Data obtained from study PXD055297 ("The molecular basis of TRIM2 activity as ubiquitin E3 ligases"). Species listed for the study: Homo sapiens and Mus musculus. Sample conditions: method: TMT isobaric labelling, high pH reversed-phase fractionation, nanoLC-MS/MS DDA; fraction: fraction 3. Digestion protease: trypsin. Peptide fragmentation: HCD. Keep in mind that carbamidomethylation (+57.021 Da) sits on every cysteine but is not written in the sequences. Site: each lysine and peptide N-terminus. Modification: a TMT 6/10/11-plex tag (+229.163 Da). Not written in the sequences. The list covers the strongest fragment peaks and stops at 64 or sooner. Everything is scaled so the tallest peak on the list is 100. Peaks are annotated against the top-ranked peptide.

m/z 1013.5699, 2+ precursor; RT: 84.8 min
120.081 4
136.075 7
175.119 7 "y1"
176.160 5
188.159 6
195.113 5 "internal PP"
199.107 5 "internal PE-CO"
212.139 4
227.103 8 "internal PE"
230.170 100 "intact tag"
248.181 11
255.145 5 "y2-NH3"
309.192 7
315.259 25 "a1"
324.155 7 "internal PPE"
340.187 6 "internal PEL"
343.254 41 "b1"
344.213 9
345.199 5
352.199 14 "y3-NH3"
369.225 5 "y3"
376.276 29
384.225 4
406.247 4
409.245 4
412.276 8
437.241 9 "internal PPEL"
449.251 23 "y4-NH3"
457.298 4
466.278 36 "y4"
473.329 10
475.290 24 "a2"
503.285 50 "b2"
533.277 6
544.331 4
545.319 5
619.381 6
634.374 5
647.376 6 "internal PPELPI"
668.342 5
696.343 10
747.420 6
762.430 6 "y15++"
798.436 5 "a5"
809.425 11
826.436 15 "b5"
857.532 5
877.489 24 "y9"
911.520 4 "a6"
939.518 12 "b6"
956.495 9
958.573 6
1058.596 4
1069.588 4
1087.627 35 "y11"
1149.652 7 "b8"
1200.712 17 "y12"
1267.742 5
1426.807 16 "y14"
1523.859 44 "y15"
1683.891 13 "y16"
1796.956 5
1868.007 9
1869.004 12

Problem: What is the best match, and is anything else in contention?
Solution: LCPPELPIPGSGLPPPR (prob. 99%)
Apparently also in the isolation window: DTSYLFITGPEVVK, charge 2, m/z 1014.08; its peaks: y1 376.276, b3 533.277, b4 696.343, b5 809.425, y6 857.532, b6 956.495, y7 958.573